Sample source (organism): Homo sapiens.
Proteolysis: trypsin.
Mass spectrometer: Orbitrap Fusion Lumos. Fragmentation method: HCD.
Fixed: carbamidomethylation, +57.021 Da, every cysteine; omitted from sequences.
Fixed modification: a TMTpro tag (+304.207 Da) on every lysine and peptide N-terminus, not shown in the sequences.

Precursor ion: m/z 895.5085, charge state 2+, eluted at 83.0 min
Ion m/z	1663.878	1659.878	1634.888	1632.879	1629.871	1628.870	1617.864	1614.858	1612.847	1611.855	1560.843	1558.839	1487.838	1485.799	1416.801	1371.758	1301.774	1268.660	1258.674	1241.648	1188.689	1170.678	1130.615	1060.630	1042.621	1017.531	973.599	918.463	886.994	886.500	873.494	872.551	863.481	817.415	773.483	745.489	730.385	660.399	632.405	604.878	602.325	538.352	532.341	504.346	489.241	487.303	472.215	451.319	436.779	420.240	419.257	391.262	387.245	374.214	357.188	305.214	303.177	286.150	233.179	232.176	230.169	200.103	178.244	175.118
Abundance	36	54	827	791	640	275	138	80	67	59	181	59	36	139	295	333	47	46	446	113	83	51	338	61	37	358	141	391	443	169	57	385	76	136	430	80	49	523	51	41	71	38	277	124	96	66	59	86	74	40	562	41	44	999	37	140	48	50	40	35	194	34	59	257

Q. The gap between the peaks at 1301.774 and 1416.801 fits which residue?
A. The residue matching the gap of 115.027 is aspartate (D), residue mass 115.027.

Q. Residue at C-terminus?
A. That is arginine (R).

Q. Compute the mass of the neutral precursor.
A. 1789.002 Da; that is (m/z − 1.00728) times 2.

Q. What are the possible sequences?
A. {"NIQLVTSQIDAQR": 0.99}

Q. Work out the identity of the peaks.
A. 175.118 = y1, 200.103 = AQ internal, 286.150 = y2-NH3, 303.177 = y2, 305.214 = whole tag, 357.188 = y3-NH3, 374.214 = y3, 391.262 = a1, 419.257 = b1, 472.215 = y4-NH3, 489.241 = y4, 504.346 = a2, 532.341 = b2, 602.325 = y5, 632.405 = a3, 660.399 = b3, 730.385 = y6, 745.489 = a4, 773.483 = b4, 817.415 = y7, 872.551 = b5, 886.500 = p-H2O^2, 886.994 = p-NH3^2, 918.463 = y8, 973.599 = b6, 1017.531 = y9, 1042.621 = b7-H2O, 1060.630 = b7, 1130.615 = y10, 1170.678 = b8-H2O, 1188.689 = b8, 1241.648 = y11-NH3, 1258.674 = y11, 1301.774 = b9, 1371.758 = y12, 1416.801 = b10, 1487.838 = b11

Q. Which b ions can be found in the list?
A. b1, b2, b3, b4, b5, b6, b7, b8, b9, b10 and b11.

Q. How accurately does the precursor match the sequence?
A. The mass error is +0.3 ppm, as the calculated m/z is 895.5082.